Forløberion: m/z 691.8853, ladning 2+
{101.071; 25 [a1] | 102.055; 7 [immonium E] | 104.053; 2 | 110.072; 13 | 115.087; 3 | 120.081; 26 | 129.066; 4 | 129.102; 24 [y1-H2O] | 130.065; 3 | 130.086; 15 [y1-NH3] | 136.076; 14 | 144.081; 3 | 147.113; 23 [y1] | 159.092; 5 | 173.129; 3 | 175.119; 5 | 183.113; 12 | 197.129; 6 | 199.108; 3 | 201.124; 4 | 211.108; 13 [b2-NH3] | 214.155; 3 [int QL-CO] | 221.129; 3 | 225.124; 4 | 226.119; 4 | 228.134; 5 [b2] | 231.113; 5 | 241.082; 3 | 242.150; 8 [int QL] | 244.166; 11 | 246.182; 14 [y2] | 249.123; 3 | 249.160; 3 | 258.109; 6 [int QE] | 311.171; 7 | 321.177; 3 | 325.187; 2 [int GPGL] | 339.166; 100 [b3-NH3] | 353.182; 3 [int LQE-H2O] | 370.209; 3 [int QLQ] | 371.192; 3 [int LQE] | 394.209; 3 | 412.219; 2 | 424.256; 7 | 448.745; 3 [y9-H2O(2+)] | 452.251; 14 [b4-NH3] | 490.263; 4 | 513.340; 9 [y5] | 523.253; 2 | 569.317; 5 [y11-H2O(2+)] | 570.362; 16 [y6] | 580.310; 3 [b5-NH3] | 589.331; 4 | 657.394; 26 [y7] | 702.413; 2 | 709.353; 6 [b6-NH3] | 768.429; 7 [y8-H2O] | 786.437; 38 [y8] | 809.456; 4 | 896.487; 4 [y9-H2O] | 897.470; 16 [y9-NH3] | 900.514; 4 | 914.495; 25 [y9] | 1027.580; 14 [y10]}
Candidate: QVQLQESGPGLVK (99%)
Formula: C60H103N17O20
Precursor mass error: -0.3 ppm
Explained intensity: 71%
Backbone bonds with an ion: 9 of 12
Neutral mass: 1381.756 Da
Residues whose order the peaks leave open: Q1-V2, P9-L11

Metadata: Sampled organism(s): Homo sapiens. Experimental condition: material: blood plasma; clinical group: obesity; extract: undepleted plasma digest. The fragments were produced by HCD.